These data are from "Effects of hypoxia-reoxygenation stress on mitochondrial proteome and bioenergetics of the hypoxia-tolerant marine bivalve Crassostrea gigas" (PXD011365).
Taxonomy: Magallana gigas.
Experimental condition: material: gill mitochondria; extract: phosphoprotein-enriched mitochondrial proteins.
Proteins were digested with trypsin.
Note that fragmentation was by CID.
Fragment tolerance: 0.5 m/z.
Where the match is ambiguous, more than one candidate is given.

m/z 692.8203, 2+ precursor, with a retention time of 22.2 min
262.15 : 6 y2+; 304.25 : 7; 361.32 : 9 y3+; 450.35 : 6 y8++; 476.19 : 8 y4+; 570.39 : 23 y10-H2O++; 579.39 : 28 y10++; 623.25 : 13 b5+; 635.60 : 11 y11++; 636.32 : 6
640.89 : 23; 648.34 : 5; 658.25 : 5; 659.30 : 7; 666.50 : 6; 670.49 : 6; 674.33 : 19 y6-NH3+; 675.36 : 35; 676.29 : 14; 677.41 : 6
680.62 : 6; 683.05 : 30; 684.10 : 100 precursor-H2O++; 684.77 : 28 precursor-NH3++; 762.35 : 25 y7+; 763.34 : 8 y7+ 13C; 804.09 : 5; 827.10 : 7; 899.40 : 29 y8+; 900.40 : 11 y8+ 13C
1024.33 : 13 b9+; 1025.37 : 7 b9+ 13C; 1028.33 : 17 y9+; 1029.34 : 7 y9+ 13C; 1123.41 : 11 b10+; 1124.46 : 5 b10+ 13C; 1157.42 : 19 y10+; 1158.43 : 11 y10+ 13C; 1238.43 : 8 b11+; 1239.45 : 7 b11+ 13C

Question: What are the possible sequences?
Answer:
1. NIEEHASQDVDK (confidence 0.99)

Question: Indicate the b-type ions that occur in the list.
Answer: b5, b9, b10 and b11.

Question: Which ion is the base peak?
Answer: It is precursor-H2O++ at m/z 684.10: the whole peptide after loss of water.

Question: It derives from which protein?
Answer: Ras-related protein Rab-8A (A0A8W8P4D7), residues 149 to 160 (shared; other genes: 4).